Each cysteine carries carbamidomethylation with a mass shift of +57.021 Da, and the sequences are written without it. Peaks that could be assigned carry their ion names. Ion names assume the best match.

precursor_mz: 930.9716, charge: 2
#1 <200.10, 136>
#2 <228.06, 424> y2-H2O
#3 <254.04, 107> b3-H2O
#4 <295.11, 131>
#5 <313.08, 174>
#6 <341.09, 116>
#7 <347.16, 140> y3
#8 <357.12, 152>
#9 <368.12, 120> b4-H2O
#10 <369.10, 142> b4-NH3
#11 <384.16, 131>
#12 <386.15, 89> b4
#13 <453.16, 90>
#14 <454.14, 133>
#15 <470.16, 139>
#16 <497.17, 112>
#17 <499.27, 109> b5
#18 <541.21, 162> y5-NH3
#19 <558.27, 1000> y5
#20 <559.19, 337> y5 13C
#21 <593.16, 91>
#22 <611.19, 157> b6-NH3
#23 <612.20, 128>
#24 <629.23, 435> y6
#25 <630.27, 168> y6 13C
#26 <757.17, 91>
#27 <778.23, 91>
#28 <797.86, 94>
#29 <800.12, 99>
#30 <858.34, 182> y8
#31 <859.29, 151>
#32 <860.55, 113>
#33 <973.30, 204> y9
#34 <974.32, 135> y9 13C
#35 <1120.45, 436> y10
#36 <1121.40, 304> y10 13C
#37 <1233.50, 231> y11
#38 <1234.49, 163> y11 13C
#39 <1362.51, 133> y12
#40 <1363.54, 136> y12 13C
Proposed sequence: GTINLELFDNDAPNTVK
Match probability: 0.99
Other possibilities: none
Modified residues: none
Formula: C81H129N21O29
Calculated mass: 1859.9265 Da
Mass error: +1.1 ppm
Explained intensity: 71%
Cleavages seen: 9 of 16
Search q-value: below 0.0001
Observed mass: 1859.929 Da
Residues the ladder does not order: G1-N4, N10-D11, P13-N14, T15-K17

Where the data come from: Species sampled: Trichodesmium erythraeum IMS101. The sample: strain: IMS101. The digesting enzyme was trypsin. Tandem mass spectra were obtained on Orbitrap Fusion. Fragment masses are of low resolution, good to about 0.5 m/z.